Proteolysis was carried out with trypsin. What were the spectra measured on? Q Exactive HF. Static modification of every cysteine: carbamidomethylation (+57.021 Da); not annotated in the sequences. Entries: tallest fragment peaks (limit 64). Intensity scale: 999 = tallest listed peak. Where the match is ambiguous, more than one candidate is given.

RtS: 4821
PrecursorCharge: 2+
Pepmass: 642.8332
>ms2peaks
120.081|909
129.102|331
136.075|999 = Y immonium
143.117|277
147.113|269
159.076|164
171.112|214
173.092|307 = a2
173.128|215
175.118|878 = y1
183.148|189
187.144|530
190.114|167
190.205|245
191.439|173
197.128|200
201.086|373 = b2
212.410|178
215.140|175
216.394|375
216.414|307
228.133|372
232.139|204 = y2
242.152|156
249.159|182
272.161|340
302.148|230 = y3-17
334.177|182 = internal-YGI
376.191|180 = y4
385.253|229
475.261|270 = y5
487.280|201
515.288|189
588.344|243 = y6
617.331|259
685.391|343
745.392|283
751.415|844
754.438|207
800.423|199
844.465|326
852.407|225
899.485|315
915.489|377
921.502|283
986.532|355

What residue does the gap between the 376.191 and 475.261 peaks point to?
The peaks are 99.070 apart, matching valine (V) with residue mass 99.068.

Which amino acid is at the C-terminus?
R = arginine.

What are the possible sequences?
1) AEYGIYIVGSGR 99%